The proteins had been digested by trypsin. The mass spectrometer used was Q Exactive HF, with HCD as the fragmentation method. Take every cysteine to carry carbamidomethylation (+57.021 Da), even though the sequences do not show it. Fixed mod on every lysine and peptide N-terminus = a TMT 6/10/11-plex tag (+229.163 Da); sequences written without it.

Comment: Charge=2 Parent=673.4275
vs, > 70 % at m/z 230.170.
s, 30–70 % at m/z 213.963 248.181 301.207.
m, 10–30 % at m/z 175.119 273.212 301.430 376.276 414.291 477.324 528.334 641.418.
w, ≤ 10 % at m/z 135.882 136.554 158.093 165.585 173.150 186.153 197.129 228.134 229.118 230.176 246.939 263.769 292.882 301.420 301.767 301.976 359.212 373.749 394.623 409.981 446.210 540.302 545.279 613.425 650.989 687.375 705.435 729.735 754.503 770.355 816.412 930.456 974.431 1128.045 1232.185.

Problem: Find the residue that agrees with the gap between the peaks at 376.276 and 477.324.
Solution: The match is threonine (T): gap 101.048, residue mass 101.048.

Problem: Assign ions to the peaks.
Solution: 230.170 whole tag; 301.207 b1; 477.324 y2; 528.334 b3; 273.212 a1; 376.276 y1; 414.291 b2; 641.418 b4; 613.425 a4; 754.503 b5; 705.435 y4

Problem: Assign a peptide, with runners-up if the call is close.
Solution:
1. ALNLLDTK | firm, 99%